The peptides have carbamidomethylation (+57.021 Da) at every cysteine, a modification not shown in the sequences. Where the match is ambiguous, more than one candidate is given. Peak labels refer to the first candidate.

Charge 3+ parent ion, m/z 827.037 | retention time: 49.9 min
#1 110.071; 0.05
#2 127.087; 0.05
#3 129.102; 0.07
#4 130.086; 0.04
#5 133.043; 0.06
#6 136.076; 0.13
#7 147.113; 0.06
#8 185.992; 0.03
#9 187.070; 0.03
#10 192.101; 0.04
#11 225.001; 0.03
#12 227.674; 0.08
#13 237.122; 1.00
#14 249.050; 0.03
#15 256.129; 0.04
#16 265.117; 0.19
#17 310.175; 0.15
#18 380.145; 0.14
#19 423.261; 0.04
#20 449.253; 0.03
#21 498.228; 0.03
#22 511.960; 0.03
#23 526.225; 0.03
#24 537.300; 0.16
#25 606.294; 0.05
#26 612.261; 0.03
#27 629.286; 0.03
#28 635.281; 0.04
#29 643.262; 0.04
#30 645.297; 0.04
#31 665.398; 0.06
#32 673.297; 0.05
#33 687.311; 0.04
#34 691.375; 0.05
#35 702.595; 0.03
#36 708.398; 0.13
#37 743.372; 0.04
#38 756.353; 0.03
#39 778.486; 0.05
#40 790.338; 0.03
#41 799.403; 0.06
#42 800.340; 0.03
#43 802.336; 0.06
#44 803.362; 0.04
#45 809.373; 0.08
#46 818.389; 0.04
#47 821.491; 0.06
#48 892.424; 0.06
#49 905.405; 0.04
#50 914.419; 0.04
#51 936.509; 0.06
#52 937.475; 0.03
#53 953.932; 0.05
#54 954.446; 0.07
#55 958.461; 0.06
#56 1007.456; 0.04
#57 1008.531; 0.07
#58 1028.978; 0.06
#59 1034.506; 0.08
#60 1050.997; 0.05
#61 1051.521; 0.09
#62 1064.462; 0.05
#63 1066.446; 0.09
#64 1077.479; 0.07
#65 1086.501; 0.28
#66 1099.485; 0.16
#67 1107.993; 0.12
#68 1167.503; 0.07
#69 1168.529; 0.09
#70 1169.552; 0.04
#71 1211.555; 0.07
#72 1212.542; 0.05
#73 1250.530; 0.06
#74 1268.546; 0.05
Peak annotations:
110.071  imm H
129.102  y1-H2O
130.086  y1-NH3
133.043  imm C(cam)
136.076  imm Y
147.113  y1
187.070  int. DA
237.122  a2
265.117  b2
310.175  y2
380.145  b3
423.261  y3
537.300  y4
606.294  y9^2
691.375  y5-NH3
708.398  y5
790.338  b7
821.491  y6
905.405  y14-NH3^2
936.509  y7
1034.506  y8-NH3
1051.521  y8
1066.446  b9
1099.485  y18-NH3^2
1107.993  y18^2
1167.503  b10
1211.555  y9
1250.530  b11-H2O
1268.546  b11
Best hit: TYDATTHFETTCDDIK(+43.01)NIYK (0.90)
Mods: carbamylation on K16; Theoretical neutral mass: 2478.1009 Da; Intensity explained: 59%; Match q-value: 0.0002; From protein: Rab GDP dissociation inhibitor beta (GDI2, P50395); Position in protein: 403-422; Organism: Homo sapiens; Stretches of unproven order: T1-Y2, A4-H7, F8-E9

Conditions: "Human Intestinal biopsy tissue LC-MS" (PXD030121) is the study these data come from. Organism: Homo sapiens. Sample details: material: colon biopsy tissue; clinical group: severe ulcerative colitis; treatment: none (no infliximab history). The digest was prepared with trypsin. Tandem mass spectra were obtained on Orbitrap Exploris 480 by means of HCD fragmentation.